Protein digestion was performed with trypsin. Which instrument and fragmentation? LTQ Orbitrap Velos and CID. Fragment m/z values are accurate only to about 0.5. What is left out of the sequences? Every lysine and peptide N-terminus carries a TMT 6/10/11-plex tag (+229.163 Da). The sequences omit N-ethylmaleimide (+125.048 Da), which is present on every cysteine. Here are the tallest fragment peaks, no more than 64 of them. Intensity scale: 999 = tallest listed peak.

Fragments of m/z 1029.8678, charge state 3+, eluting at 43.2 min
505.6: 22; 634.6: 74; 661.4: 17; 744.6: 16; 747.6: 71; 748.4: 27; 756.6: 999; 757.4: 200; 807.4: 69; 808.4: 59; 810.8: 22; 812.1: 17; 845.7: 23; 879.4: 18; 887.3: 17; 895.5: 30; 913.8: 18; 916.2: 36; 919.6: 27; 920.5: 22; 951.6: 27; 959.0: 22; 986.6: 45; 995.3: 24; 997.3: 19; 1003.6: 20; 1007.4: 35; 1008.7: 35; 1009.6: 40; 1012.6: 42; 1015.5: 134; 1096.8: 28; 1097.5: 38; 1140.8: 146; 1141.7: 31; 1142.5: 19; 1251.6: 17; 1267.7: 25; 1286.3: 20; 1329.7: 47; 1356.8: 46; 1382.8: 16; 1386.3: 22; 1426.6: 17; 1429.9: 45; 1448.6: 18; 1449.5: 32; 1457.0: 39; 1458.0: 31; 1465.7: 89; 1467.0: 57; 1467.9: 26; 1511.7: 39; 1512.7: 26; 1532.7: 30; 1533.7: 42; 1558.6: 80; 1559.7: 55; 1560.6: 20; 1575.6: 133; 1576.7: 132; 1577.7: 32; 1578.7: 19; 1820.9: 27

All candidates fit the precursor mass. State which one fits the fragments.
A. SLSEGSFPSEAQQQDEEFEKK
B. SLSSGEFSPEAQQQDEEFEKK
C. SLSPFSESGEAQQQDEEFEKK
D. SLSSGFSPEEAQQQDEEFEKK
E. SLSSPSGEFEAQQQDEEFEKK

D

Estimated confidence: very strong, 99%
Labelled peaks: 1140.8 y15++, 634.6 y6++, 1329.7 y19++, 1356.8 b20++, 1009.6 y4, 1449.5 b12, 895.5 b7, 919.6 y11++, 1820.9 b15, 1267.7 y6, 1386.3 y20++, 661.4 b5, 1382.8 y7